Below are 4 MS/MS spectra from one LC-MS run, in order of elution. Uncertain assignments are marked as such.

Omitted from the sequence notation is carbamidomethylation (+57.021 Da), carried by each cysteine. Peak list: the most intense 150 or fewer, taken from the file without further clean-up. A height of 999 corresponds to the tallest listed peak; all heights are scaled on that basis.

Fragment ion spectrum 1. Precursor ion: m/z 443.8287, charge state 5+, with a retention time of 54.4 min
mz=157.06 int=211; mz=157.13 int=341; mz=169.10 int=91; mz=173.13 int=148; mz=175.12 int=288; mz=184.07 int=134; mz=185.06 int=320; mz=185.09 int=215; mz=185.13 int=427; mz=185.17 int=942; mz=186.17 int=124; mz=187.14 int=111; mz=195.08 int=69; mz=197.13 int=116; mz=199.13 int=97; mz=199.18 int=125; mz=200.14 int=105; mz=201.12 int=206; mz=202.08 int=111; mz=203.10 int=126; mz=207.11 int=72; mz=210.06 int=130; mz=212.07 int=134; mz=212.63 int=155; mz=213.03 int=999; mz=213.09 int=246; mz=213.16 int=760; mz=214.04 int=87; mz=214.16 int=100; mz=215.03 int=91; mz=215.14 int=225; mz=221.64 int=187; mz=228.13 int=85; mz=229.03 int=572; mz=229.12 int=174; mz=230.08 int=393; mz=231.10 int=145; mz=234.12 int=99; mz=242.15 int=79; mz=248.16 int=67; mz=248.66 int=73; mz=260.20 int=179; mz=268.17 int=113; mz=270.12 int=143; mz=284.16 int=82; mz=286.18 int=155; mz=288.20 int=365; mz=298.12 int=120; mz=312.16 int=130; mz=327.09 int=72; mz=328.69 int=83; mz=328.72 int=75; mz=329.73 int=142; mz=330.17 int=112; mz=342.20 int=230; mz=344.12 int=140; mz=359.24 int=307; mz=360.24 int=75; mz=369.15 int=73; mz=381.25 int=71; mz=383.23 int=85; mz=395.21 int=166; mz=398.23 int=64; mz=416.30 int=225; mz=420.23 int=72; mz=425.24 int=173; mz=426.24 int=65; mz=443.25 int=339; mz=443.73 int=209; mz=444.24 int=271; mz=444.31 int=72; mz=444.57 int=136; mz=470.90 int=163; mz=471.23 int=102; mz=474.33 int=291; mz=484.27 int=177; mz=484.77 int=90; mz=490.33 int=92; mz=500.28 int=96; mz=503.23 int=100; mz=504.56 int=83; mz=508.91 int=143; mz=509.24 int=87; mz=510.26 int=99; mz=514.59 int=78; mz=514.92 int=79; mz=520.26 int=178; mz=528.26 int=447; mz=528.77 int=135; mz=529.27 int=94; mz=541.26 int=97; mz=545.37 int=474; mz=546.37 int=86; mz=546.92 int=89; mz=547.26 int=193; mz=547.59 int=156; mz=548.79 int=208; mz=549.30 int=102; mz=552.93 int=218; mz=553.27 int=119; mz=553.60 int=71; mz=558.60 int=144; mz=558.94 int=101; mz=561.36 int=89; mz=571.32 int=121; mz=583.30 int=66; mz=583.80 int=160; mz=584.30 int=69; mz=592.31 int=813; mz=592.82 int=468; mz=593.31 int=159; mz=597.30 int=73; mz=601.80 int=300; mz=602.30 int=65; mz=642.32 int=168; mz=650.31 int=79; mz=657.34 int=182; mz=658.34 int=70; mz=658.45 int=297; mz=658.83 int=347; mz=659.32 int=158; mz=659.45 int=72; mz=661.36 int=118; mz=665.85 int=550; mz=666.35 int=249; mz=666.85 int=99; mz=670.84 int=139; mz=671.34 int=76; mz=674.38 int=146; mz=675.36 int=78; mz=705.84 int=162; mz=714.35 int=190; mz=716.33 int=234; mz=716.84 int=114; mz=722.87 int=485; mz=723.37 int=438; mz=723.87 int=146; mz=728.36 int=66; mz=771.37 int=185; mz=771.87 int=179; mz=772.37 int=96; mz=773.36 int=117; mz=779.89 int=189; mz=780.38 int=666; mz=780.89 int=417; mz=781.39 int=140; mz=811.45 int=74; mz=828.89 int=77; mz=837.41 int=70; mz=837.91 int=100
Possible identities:
1. LVETVNN[Deamidated]NFSERHEEIRK: medium
2. LVETVN[Deamidated]NNFSERHEEIRK: very low
Protein: Large ribosomal subunit protein eL8 (rpl-7A, Q966C6) | Precursor neutral mass: 2214.107 Da
Fragment matches (first sequence): 185.17 -> a2, 186.17 -> a2 13C, 200.14 -> y3-NH3++, 213.16 -> b2, 214.16 -> b2 13C, 312.16 -> VET-H2O internal, 328.69 -> y5-H2O++, 330.17 -> VET internal, 342.20 -> b3, 395.21 -> y9+++, 416.30 -> y3, 425.24 -> b4-H2O, 484.27 -> y7++, 484.77 -> y7++ 13C, 514.59 -> b13+++, 514.92 -> b13+++ 13C, 548.79 -> y8++, 549.30 -> y8++ 13C, 558.60 -> y13+++, 558.94 -> y13+++ 13C, 583.30 -> y9-H2O++, 583.80 -> y9-NH3++, 584.30 -> y9-NH3++ 13C, 592.31 -> y9++, 592.82 -> y9++ 13C, 657.34 -> y10-NH3++, 665.85 -> y10++, 666.35 -> y10++ 13C, 674.38 -> y5, 714.35 -> y11-NH3++, 722.87 -> y11++, 723.37 -> y11++ 13C, 723.87 -> y11++ 13C2, 771.37 -> b13++, 771.87 -> b13++ 13C, 772.37 -> b13++ 13C2, 780.38 -> y12++, 780.89 -> y12++ 13C, 781.39 -> y12++ 13C2, 811.45 -> y6, 828.89 -> y13-NH3++, 837.41 -> y13++, 837.91 -> y13++ 13C

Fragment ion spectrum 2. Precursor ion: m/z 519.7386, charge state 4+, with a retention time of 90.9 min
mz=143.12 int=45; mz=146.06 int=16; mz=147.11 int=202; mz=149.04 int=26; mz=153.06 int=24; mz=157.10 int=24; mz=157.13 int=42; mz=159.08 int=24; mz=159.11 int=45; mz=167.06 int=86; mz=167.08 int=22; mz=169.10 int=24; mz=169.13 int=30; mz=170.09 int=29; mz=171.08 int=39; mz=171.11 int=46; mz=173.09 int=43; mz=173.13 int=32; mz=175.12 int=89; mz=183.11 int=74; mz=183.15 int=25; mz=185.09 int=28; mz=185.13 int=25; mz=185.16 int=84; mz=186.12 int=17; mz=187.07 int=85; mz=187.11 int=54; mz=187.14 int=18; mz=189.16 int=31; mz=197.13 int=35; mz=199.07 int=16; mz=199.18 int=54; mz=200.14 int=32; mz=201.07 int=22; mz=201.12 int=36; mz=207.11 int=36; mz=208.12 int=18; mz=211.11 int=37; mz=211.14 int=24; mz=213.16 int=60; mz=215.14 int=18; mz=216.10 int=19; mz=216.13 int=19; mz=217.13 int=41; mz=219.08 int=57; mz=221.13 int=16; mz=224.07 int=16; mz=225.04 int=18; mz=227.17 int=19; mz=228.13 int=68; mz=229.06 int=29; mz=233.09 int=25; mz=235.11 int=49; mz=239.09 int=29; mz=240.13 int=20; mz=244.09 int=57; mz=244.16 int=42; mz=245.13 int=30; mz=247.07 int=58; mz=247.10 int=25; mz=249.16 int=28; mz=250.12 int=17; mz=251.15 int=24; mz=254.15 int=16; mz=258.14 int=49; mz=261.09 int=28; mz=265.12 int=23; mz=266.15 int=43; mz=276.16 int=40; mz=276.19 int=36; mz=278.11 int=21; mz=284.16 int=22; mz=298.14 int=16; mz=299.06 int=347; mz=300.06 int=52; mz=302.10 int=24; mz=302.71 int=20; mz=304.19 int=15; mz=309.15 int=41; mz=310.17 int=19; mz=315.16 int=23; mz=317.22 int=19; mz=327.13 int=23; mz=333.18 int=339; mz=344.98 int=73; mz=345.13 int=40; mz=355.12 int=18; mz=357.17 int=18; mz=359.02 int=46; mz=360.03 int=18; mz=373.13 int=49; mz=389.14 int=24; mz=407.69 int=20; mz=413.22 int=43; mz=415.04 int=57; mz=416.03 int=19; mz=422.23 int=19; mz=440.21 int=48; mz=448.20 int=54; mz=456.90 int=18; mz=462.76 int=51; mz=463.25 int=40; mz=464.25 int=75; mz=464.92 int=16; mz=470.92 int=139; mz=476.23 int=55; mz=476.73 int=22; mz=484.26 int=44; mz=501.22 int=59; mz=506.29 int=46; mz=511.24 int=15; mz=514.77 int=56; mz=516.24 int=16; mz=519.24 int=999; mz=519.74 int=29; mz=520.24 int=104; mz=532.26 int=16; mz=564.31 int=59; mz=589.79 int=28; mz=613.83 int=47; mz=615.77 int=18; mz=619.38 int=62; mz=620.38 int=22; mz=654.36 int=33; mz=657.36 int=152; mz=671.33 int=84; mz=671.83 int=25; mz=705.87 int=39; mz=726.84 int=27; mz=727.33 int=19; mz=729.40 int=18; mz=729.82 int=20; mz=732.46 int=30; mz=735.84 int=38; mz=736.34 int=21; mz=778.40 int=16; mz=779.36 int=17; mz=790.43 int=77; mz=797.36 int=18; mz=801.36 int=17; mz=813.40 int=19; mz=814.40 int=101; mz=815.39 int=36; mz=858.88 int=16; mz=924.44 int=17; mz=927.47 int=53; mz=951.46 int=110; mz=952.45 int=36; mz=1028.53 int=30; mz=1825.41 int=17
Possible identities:
1. LNMDMEYNIHCGIAHTR isolated at M+1: fairly high
Protein: glutamine--fructose-6-phosphate transaminase (isomerizing) (gfat-2, Q19699) | Precursor neutral mass: 2074.925 Da (M+1 peak)
Fragment matches: 175.12 -> y1, 200.14 -> a2, 207.11 -> y3++, 211.11 -> b2-NH3, 228.13 -> b2, 407.69 -> y7++, 413.22 -> y3, 476.23 -> y8++, 476.73 -> y8++ 13C, 484.26 -> y4, 589.79 -> y10++, 654.36 -> y6, 671.33 -> y11++, 671.83 -> y11++ 13C, 726.84 -> y12-H2O++, 727.33 -> y12-H2O++ 13C, 735.84 -> y12++, 736.34 -> y12++ 13C, 797.36 -> y7-NH3, 801.36 -> y13++, 814.40 -> y7, 858.88 -> y14++, 951.46 -> y8

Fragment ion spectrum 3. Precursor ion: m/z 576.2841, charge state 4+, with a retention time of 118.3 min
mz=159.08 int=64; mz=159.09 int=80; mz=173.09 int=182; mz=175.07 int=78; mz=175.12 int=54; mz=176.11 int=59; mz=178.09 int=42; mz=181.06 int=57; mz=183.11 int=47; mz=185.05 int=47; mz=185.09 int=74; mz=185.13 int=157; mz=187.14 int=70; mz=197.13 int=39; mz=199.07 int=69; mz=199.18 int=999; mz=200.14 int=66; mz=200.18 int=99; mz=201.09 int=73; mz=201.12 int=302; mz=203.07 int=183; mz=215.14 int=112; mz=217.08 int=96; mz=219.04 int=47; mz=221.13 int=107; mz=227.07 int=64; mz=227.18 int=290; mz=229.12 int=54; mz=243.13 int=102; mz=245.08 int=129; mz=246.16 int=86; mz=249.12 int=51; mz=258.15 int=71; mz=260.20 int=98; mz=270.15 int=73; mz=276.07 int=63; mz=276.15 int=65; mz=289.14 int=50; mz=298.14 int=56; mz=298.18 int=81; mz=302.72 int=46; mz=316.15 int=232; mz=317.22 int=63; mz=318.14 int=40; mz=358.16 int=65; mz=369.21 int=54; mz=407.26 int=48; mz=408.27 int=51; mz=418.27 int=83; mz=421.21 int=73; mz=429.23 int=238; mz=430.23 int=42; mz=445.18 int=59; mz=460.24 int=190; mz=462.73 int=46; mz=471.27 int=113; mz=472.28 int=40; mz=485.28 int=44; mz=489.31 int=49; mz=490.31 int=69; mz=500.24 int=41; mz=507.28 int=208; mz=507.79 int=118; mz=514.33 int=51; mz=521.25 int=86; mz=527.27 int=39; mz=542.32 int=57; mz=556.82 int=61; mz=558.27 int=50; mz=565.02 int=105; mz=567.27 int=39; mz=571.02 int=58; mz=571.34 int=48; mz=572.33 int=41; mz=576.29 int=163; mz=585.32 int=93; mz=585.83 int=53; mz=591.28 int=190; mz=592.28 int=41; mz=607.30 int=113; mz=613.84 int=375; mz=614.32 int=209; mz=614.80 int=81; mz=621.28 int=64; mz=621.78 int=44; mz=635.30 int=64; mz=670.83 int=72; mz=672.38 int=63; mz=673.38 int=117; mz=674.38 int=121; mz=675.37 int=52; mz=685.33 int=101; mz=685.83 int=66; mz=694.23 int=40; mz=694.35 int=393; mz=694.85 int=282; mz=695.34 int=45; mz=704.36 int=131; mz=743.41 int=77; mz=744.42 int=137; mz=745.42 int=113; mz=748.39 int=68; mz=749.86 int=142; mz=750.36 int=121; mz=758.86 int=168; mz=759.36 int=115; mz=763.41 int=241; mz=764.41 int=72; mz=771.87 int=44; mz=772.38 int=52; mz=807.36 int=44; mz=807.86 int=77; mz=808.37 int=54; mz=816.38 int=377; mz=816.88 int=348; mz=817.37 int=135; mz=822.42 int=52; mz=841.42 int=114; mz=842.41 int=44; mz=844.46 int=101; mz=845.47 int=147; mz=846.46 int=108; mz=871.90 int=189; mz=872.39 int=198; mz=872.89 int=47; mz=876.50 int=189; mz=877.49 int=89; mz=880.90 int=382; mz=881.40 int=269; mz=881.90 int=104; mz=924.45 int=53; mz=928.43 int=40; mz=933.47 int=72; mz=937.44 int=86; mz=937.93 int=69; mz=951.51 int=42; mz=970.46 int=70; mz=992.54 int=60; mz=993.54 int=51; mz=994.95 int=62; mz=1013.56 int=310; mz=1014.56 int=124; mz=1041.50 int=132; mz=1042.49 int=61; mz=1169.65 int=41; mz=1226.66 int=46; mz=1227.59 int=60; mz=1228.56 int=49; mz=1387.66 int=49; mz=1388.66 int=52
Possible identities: unidentified
Precursor neutral mass: 2301.107 Da

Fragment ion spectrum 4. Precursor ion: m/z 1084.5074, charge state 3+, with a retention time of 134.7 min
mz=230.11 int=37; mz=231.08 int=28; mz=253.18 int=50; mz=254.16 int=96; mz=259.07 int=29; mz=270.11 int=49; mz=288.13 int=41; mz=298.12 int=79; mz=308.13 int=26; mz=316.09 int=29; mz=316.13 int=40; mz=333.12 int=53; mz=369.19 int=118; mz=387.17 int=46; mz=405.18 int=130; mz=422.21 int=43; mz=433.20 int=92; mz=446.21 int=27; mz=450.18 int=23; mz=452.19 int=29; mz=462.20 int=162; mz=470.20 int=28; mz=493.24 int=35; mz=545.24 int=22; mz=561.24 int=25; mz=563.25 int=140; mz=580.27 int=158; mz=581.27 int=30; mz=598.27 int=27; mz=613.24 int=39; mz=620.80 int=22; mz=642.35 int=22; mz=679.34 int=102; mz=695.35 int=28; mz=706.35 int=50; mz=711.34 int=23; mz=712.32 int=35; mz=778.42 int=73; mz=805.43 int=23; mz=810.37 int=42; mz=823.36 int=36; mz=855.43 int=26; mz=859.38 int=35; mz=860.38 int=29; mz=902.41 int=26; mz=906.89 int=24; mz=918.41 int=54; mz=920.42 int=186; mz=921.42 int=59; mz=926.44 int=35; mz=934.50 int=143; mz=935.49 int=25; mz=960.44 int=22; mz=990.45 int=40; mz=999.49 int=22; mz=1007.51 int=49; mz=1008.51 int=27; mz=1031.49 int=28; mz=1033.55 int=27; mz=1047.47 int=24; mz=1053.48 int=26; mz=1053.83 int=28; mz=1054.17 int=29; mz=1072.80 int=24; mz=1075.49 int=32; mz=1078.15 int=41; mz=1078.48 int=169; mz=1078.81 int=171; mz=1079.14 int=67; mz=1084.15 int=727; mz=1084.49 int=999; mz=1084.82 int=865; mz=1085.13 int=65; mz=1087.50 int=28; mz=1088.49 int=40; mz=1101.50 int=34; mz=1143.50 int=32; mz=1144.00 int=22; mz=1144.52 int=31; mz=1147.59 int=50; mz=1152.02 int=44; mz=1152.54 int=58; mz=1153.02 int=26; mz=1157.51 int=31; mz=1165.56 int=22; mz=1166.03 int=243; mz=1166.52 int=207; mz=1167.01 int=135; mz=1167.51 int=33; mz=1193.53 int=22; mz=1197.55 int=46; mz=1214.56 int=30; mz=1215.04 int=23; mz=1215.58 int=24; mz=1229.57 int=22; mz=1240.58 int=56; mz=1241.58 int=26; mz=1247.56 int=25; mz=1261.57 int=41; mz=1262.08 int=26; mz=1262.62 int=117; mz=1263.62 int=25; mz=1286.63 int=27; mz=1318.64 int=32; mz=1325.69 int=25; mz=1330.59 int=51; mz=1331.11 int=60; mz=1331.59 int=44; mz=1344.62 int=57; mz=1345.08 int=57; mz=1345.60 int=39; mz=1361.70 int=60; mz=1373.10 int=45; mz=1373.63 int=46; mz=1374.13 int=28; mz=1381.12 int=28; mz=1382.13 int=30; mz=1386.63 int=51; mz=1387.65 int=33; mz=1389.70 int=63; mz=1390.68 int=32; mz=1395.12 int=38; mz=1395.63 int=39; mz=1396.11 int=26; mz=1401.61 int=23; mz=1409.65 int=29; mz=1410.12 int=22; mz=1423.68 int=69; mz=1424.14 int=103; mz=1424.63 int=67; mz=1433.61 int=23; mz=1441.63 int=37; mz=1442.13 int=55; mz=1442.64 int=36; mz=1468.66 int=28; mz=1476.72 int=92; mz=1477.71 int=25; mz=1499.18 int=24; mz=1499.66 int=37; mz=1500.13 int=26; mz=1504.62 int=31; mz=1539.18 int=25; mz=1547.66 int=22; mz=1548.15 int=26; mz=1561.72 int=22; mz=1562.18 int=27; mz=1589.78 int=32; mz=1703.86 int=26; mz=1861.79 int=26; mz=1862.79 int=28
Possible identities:
1. EWATQLENEMTREDQPGDLTTVNVAM[Oxidation]QK isolated at M+1: fairly high
Protein: Spectrin beta chain (unc-70, E0AHA7) | Precursor neutral mass: 3250.500 Da (M+1 peak)
Fragment matches: 270.11 -> PGD internal, 288.13 -> a2, 298.12 -> b2-H2O, 316.13 -> b2, 387.17 -> b3, 405.18 -> y3-NH3, 422.21 -> y3, 446.21 -> VAM[Oxidation]Q internal, 470.20 -> b4-H2O, 493.24 -> y4, 598.27 -> b5-H2O, 642.35 -> y6-CH4SO, 695.35 -> y13++, 706.35 -> y6, 711.34 -> b6-H2O, 712.32 -> b6-NH3, 805.43 -> y7, 1007.51 -> y9, 1008.51 -> y9 13C, 1075.49 -> y19++, 1078.15 -> prec-H2O+++, 1078.48 -> prec-NH3+++, 1078.81 -> prec-NH3+++ 13C, 1079.14 -> prec-NH3+++ 13C2, 1101.50 -> b9, 1215.04 -> b21-NH3++, 1229.57 -> y22-CH4SO++, 1261.57 -> y22++, 1325.69 -> y13-CH4SO, 1373.63 -> y24-NH3++, 1374.13 -> y24-NH3++ 13C, 1382.13 -> y24++, 1389.70 -> y13, 1423.68 -> y25-H2O++, 1424.14 -> y25-NH3++, 1424.63 -> y25-NH3++ 13C, 1861.79 -> b15, 1862.79 -> b15 13C

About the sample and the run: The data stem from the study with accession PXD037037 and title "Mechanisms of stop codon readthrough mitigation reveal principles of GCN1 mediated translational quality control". Organisms in this study: Caenorhabditis elegans and Homo sapiens. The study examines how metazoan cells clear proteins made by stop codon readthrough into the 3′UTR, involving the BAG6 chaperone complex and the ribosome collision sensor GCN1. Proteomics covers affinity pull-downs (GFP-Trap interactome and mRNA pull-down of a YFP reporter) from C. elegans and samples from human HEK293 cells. The digestion used trypsin. The peptide ions were fragmented by HCD; the mass spectrometer was Q Exactive HF.